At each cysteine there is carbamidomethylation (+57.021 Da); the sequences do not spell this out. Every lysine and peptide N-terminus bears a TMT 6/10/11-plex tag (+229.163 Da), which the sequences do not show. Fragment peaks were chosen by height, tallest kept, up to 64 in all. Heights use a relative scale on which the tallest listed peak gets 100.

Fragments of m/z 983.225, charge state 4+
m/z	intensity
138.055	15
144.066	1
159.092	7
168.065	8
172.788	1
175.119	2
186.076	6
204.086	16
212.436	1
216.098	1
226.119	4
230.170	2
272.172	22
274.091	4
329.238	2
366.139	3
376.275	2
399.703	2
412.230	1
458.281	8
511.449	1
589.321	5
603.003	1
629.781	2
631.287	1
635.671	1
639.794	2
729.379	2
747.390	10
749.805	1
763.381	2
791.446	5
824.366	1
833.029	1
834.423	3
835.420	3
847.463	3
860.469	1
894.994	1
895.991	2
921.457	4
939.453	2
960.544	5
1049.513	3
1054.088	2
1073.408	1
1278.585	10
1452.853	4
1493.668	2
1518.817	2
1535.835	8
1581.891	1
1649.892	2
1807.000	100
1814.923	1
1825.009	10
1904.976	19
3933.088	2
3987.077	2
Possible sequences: {"VEMGTSSQNDVDM[Oxidation]SWIPQETLNQINKAS[Phospho]PR": 0.98}
Modified residues: oxidation on M13 and phosphorylation on S28 | Monoisotopic mass: 3928.8742 Da | Share of listed intensity explained: 66% | Source protein: Translocon-associated protein subunit alpha (SSR1, P43307) | Residues: 241-270 | Species: Homo sapiens | Observed mass: 3928.871 Da
Fragment annotation:
m/z 159.092: immonium W
m/z 175.119: y1
m/z 216.098: int SQ
m/z 226.119: int PQ
m/z 230.170: intact tag
m/z 272.172: y2
m/z 329.238: b1
m/z 412.230: y4-H3PO4
m/z 458.281: b2
m/z 589.321: b3
m/z 729.379: b5-H2O
m/z 747.390: b5
m/z 791.446: y12-H3PO4(2+)
m/z 834.423: b6
m/z 921.457: b7
m/z 960.544: y15-H3PO4(2+)
m/z 1049.513: b8
m/z 1278.585: b10
m/z 1452.853: y11-H3PO4
m/z 1581.891: y12-H3PO4
m/z 1807.000: y14-H3PO4
m/z 1904.976: y14

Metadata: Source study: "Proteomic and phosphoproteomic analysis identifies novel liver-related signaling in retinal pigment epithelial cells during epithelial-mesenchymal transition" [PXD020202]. This sample is of Homo sapiens origin. The study examines early signaling and protein abundance changes during epithelial-mesenchymal transition of human induced pluripotent stem cell-derived retinal pigment epithelium monolayers. EMT was induced by enzymatic dissociation or by co-treatment with TGF-beta and TNF-alpha, and the proteome and phosphoproteome were measured at 1 hour and 12 hours. Ten samples were multiplexed with TMT 10-plex. Experimental condition: strain: hiPSC-derived retinal pigment epithelium (from IMR-90 fibroblast iPSCs); material: cells. Peptides were generated by digestion with trypsin. The peptides were measured on Q Exactive. Processing: isotope clusters collapsed and converted to charge 1; other peaks left as measured.